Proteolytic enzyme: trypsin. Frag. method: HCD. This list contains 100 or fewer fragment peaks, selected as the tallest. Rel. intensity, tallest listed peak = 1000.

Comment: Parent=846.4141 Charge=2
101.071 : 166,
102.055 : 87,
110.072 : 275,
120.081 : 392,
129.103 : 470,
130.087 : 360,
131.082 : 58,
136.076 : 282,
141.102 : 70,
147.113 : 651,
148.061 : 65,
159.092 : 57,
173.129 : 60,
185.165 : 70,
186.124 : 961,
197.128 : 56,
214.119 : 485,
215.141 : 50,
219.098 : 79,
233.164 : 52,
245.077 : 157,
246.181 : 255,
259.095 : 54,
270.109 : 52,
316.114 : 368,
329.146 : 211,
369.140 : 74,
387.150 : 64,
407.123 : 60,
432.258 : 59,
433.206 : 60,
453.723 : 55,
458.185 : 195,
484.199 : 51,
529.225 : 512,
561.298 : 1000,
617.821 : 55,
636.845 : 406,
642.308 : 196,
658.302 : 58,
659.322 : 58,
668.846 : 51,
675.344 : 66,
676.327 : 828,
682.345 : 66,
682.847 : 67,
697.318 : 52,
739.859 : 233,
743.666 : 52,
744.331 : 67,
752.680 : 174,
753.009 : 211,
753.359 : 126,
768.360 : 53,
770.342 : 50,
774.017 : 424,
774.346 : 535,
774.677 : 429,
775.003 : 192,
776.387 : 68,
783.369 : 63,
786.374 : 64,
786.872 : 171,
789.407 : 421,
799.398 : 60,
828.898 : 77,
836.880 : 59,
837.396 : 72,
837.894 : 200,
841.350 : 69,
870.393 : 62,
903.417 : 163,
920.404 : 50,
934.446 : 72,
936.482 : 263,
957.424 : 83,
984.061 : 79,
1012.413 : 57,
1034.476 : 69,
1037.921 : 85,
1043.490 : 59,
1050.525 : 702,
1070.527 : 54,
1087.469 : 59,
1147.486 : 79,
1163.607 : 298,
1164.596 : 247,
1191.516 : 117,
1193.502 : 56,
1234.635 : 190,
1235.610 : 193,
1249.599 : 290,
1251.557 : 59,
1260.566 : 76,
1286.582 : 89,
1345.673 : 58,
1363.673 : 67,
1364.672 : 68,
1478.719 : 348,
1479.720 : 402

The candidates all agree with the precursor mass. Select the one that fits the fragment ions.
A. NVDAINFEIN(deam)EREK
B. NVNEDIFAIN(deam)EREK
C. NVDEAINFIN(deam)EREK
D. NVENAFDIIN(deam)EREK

Best fit: C
b and y ion matches: 13 for A, 13 for B, 21 for C and 13 for D.

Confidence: 99%
Labelled peaks:
147.113	y1 +K
432.258	y3 +RE
561.298	y4 +E
676.327	y5 +N(deam)
789.407	y6 +I
936.482	y7 +F
1050.525	y8 +N
1163.607	y9 +I
1234.635	y10 +A
617.821	y10(2+)
1363.673	y11 +E
682.345	y11(2+)
1478.719	y12 +D
739.859	y12(2+)
214.119	b2 +NV
329.146	b3 +D
458.185	b4 +E
529.225	b5 +A
642.308	b6 +I
903.417	b8 +NF
1260.566	b11 +IN(deam)E
129.103	y1-18
130.087	y1-17
1345.673	y11-18
186.124	a2
837.396	prec-18(2+)
837.894	prec-17(2+)
245.077	internal DE
316.114	internal DEA
102.055	immonium E
120.081	immonium F
682.847	y11(2+) 13C
1364.672	y11 13C
1479.720	y12 13C